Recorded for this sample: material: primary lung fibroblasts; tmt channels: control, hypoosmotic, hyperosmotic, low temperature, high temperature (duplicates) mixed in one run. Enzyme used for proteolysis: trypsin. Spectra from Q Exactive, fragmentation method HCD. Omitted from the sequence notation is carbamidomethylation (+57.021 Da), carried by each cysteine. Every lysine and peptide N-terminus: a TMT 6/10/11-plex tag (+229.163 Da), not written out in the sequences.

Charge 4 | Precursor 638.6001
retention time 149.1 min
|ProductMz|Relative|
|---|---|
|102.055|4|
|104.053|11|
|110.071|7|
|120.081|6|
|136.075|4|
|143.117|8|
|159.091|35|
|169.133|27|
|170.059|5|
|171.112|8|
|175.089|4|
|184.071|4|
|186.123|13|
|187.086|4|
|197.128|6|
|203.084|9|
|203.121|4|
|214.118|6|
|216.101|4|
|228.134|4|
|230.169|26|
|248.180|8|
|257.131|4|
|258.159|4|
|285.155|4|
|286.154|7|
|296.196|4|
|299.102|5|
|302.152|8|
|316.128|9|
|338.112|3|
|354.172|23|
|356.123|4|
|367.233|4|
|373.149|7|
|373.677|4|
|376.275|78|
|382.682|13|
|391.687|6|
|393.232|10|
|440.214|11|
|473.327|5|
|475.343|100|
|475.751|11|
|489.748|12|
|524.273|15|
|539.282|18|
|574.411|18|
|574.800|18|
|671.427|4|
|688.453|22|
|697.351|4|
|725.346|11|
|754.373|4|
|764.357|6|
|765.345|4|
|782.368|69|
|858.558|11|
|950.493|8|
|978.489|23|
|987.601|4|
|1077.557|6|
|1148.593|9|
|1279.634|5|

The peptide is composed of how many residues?
19 amino acid residues.

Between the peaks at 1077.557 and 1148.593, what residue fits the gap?
They sit 71.036 apart, and that matches alanine (A) (residue mass 71.037).

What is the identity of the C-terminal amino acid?
Lysine, K.

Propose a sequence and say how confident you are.
* YMNSGPVVAMVWEGLNVVK 0.99

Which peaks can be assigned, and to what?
{"376.275": "y1", "475.343": "y2", "574.411": "y3", "688.453": "y4", "858.558": "y6", "987.601": "y7", "393.232": "b1", "524.273": "b2", "725.346": "b4", "782.368": "b5", "978.489": "b7", "1077.557": "b8", "1148.593": "b9", "1279.634": "b10", "671.427": "y4-NH3", "764.357": "b5-H2O", "765.345": "b5-NH3", "697.351": "a4", "754.373": "a5", "950.493": "a7", "143.117": "internal VA-CO", "169.133": "internal PV-CO", "171.112": "internal VA", "175.089": "internal AM-CO", "186.123": "internal NV-CO", "197.128": "internal PV", "203.084": "internal AM", "214.118": "internal NV", "228.134": "internal LN", "258.159": "internal VW-CO", "285.155": "internal GLN", "286.154": "internal VW", "296.196": "internal PVV", "302.152": "internal VAM", "316.128": "internal WE", "367.233": "internal PVVA", "373.149": "internal WEG", "102.055": "imm(E)", "104.053": "imm(M)", "136.075": "imm(Y)", "159.091": "imm(W)", "230.169": "tag ion"}

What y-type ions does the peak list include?
y1, y2, y3, y4, y6 and y7.

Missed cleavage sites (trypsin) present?
None were missed.

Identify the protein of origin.
Nucleoside diphosphate kinase B (Nme2, Q01768), residues 67 to 85 (shared; other genes: 2).